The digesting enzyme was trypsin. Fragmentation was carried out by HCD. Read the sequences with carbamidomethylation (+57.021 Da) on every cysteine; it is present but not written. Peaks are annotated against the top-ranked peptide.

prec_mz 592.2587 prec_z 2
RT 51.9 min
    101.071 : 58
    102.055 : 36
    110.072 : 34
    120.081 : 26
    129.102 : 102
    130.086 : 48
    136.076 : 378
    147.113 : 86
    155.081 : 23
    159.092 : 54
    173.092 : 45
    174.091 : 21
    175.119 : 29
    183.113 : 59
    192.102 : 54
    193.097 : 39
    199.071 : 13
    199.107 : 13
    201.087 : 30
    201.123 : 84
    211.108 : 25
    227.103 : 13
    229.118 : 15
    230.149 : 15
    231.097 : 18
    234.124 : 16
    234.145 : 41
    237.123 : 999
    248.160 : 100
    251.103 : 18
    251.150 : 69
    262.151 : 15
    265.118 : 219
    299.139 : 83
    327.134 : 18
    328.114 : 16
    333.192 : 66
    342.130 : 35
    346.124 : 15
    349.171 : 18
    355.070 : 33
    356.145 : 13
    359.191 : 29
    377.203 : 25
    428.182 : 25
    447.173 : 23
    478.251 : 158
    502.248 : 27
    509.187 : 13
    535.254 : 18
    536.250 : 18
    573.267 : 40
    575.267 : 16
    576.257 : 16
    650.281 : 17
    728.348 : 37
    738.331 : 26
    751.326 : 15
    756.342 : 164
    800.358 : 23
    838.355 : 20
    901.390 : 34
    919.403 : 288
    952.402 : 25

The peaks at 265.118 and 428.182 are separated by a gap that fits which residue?
A residue mass of 163.063, that of tyrosine (Y), matches the observed gap of 163.064.

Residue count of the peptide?
9 residues in total.

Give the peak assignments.
y1 147.113
y2 248.160
y3 377.203
y4 478.251
y6 756.342
y7 919.403
b2 265.118
b3 428.182
y1-18 129.102
y1-17 130.086
y2-18 230.149
y3-18 359.191
y5-18 575.267
y5-17 576.257
y6-18 738.331
y7-18 901.390
a2 237.123
internal-TE 231.097
internal-YY-28 299.139
internal-YY 327.134
internal-N(deam)TE-18 328.114
internal-N(deam)TE 346.124
internal-N(deam)TET 447.173
internal-YN(deam)TE 509.187
E immonium 102.055
Y immonium 136.076

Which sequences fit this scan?
TYYYN(deam)TETK, almost certain